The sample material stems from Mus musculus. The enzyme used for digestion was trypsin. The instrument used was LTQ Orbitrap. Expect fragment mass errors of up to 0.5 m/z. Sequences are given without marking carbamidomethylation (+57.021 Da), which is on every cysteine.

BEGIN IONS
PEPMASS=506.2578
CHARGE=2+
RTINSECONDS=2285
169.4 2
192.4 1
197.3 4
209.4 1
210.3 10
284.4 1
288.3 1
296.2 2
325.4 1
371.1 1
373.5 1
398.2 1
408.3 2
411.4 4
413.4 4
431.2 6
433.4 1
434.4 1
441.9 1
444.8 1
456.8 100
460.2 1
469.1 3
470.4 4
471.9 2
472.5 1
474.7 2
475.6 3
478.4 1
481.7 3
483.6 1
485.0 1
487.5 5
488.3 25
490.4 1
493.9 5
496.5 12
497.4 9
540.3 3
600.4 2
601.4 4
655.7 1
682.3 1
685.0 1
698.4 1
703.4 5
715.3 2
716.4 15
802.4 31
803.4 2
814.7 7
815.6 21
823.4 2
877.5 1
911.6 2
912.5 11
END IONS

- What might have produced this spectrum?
  VPVDEFDGK(+6) (0.99)

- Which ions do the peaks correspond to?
  169.4 a2, 197.3 b2, 210.3 y2, 411.4 b4, 456.8 y8^2, 540.3 b5, 601.4 y5, 716.4 y6, 802.4 b7, 803.4 b7 iso1, 815.6 y7, 912.5 y8

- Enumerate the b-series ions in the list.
  b2, b4, b5 and b7.

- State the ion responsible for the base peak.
  m/z 456.8 = y8^2; the last 8 residues (PVDEFDGK), charge 2+.

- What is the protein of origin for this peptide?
  ATP-dependent RNA helicase DDX1 (Ddx1, Q91VR5), residues 679 to 687.

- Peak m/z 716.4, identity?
  m/z 716.4 is assigned as y6, that is, the last 6 residues (DEFDGK), charge 1+.